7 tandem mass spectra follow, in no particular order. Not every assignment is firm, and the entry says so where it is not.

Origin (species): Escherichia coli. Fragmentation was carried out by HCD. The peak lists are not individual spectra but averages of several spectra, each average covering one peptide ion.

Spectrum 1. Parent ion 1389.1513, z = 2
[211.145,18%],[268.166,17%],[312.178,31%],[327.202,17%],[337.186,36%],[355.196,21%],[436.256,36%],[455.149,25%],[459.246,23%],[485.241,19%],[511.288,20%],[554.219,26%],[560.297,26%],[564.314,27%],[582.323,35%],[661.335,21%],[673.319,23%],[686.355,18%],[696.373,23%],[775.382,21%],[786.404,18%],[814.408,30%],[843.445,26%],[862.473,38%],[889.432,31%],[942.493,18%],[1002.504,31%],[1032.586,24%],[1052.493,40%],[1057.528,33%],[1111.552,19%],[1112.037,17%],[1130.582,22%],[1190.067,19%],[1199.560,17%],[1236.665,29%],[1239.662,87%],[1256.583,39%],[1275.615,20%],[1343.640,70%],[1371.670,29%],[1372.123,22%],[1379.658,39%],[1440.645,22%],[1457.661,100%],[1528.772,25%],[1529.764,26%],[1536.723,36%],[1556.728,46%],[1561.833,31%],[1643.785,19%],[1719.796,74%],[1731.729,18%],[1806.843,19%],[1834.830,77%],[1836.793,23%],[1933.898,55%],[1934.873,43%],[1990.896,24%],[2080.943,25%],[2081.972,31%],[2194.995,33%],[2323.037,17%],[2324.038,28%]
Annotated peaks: 312.178: y2 | 459.246: y3 | 560.297: y4 | 661.335: y5 | 775.382: y6 | 889.432: y7 | 1052.493: y8 | 1199.560: y9 | 1256.583: y10 | 1343.640: y11 | 1457.661: y12 | 1556.728: y13 | 1719.796: y14 | 1834.830: y15 | 1933.898: y16 | 2080.943: y17 | 2324.038: y19 | 268.166: b3 | 355.196: b4 | 582.323: b6 | 1440.645: y12-NH3 | 337.186: b4-H2O | 436.256: b5-H2O | 564.314: b6-H2O | 327.202: a4 | 511.288: internal-PVSVQ | 1934.873: y16 isotope | 2081.972: y17 isotope
Putative peptide: APVSVQN(deam)FVDYVNSGFYNNTTFHR
Match probability: 0.98
Lower-ranked matches: n/a
Calculated mass: 2776.2881 Da; Species: Escherichia coli

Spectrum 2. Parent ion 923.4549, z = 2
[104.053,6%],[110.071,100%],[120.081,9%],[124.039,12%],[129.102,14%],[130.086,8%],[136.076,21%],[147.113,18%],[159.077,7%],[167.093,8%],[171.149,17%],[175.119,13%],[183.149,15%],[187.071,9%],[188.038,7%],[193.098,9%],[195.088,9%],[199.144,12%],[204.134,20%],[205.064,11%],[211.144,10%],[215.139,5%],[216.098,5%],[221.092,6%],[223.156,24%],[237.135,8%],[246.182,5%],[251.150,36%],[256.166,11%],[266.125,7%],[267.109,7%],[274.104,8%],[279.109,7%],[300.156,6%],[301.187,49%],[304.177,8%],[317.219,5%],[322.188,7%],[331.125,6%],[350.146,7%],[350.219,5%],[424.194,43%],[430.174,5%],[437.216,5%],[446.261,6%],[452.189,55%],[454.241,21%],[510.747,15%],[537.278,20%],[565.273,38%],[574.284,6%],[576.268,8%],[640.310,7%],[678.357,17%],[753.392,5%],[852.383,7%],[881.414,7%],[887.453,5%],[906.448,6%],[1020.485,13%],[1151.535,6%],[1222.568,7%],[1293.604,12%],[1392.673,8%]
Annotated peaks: 454.241: y4 | 187.071: b2 | 452.189: b5 | 565.273: b6 | 678.357: b7 | 906.448: b10 | 1020.485: b11 | 510.747: b11²⁺ | 1151.535: b12 | 576.268: b12²⁺ | 1222.568: b13 | 1293.604: b14 | 1392.673: b15 | 300.156: y3-NH3 | 437.216: y4-NH3 | 159.077: a2 | 424.194: a5 | 537.278: a6 | 266.125: internal-AGH | 322.188: internal-HLA | 350.219: internal-VHL | 104.053: immonium M | 110.071: immonium H
Putative peptide: DAAGHLIGGNNMAAVHLAN
Match probability: 0.99
Lower-ranked matches: n/a
Calculated mass: 1844.8952 Da; Species: Escherichia coli

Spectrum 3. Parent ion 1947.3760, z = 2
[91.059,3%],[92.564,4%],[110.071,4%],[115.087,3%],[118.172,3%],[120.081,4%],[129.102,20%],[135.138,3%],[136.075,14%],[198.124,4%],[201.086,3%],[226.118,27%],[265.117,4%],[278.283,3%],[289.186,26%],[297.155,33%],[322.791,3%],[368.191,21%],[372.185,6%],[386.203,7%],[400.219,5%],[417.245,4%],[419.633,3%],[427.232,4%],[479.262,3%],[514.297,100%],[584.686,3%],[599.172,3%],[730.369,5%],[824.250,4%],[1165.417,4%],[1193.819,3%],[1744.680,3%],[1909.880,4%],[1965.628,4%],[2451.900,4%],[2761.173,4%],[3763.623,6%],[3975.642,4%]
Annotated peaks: 289.186: y3 | 417.245: y4 | 514.297: y5 | 730.369: y7 | 372.185: b4 | 129.102: y1-H2O | 400.219: y4-NH3 | 198.124: internal-PQ-CO | 201.086: internal-AE | 226.118: internal-PQ | 265.117: internal-TY | 297.155: internal-PQA | 368.191: internal-PQAA | 386.203: internal-GKAE | 110.071: immonium H | 120.081: immonium F | 136.075: immonium Y
Putative peptide: DGKAETYFVALDDTGHVINSGYQTCAEYDTDPQAAK
Match probability: 0.60
Lower-ranked matches: n/a

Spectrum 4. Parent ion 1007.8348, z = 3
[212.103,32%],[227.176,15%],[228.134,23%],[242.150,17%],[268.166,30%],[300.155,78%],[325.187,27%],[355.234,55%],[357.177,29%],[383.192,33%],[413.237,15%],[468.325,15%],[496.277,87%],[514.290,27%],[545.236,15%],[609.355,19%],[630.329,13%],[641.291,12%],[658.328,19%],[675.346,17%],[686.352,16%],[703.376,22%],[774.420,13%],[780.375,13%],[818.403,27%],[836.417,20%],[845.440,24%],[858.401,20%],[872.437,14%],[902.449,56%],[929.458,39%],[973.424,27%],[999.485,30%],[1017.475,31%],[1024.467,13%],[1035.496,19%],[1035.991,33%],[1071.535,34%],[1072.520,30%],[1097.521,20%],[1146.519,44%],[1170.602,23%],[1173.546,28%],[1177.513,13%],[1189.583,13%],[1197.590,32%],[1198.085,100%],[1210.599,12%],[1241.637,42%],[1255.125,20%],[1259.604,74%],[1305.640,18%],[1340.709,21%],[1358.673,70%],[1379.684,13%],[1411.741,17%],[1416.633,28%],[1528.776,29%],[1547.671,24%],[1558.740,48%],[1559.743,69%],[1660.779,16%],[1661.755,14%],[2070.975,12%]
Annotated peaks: 703.376: y6 | 818.403: y7 | 1177.513: y10 | 1305.640: y11 | 1558.740: y14 | 1035.496: y19²⁺ | 1198.085: y22²⁺ | 300.155: b3 | 413.237: b4 | 514.290: b5 | 686.352: y6-NH3 | 1189.583: y22-NH3²⁺ | 496.277: b5-H2O | 609.355: b6-H2O | 1035.991: y19²⁺ isotope | 1559.743: y14 isotope
Putative peptide: DIALTIPN(deam)LPADEVPVGKDEN(deam)DNVEVSR
Match probability: 0.90
Lower-ranked matches: n/a
Calculated mass: 3020.4826 Da; Species: Escherichia coli

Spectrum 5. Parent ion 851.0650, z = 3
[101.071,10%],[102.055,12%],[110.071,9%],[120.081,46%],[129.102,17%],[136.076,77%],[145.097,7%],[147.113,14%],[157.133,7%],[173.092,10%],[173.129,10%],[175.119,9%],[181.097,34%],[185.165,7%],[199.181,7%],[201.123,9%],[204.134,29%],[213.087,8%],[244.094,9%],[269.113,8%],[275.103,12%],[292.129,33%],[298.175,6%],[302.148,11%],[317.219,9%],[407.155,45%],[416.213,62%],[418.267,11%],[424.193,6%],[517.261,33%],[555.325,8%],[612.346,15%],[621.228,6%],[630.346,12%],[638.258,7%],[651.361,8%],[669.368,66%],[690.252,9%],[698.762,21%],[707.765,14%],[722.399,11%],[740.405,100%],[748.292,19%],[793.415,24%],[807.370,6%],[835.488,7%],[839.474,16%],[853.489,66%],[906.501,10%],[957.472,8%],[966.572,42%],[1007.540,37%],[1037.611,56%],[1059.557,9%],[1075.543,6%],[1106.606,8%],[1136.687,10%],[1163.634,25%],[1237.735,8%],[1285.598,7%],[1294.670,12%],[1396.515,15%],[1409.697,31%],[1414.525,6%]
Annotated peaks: 147.113: y1 | 204.134: y2 | 317.219: y3 | 418.267: y4 | 555.325: y5 | 612.346: y6 | 669.368: y7 | 740.405: y8 | 853.489: y9 | 966.572: y10 | 1037.611: y11 | 1136.687: y12 | 1237.735: y13 | 957.472: y19²⁺ | 173.092: b2 | 638.258: b6 | 129.102: y1-H2O | 201.123: y4-NH3²⁺ | 651.361: y7-H2O | 722.399: y8-H2O | 302.148: b3-H2O | 621.228: b6-NH3 | 145.097: a2 | 102.055: immonium E | 110.071: immonium H | 120.081: immonium F
Putative peptide: ATFGNM(ox)GMN(deam)DEETVALIAGGHTLGK
Match probability: 0.90
Lower-ranked matches: ATFGN(deam)M(ox)GMNDEETVALIAGGHTLGK 0.05
Calculated mass: 2550.1730 Da; Species: Escherichia coli

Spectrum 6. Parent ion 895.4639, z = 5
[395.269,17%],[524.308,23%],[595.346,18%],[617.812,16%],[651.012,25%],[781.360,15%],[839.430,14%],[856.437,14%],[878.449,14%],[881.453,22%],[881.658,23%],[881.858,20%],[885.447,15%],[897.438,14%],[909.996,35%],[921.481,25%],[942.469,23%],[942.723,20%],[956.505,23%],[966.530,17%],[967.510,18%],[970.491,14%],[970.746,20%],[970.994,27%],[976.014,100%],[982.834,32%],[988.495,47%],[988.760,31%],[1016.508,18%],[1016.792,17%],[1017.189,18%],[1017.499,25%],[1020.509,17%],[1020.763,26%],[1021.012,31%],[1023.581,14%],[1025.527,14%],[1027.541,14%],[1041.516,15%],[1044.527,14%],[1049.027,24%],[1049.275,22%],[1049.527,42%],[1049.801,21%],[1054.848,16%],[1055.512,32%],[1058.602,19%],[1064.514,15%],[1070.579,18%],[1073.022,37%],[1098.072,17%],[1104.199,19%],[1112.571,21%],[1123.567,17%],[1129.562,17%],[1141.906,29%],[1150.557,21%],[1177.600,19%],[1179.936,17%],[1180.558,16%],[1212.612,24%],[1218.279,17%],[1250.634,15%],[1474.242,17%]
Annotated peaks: 976.014: y19²⁺ | 651.012: y19³⁺ | 1112.571: y21²⁺ | 1212.612: y23²⁺ | 921.481: y26³⁺ | 982.834: y28³⁺ | 1141.906: y32³⁺ | 395.269: b4 | 524.308: b5 | 595.346: b6 | 967.510: y19-NH3²⁺
Putative peptide: APILEALNDLGYEKPSPIQAEC(cam)IPHLLNGRDVLGMAQTGSGK
Match probability: 0.60
Lower-ranked matches: n/a

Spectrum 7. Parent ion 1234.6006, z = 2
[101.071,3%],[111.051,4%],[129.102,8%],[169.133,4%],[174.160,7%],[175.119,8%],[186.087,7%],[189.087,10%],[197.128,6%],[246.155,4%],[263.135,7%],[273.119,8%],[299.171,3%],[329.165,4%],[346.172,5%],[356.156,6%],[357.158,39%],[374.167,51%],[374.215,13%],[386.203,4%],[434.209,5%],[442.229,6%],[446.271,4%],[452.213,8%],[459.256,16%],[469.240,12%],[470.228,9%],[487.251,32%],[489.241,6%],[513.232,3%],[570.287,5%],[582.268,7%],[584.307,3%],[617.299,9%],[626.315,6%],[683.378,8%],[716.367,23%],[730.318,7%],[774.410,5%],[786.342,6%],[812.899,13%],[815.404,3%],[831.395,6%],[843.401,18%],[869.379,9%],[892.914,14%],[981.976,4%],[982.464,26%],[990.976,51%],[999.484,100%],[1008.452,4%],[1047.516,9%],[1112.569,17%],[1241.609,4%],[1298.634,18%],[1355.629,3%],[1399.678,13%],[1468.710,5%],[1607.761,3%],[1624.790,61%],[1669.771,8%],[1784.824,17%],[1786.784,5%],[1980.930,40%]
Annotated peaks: 175.119: y1 | 446.271: y4 | 774.410: y7 | 730.318: y12²⁺ | 1669.771: y14 | 1047.516: y18-H2O²⁺ | 101.071: immonium Q
Putative peptide: AVGESVQKPLEYYDN(deam)NVN(deam)GTLR
Match probability: 0.45
Lower-ranked matches: AVGESVQKPLEYYDN(deam)N(deam)VNGTLR 0.10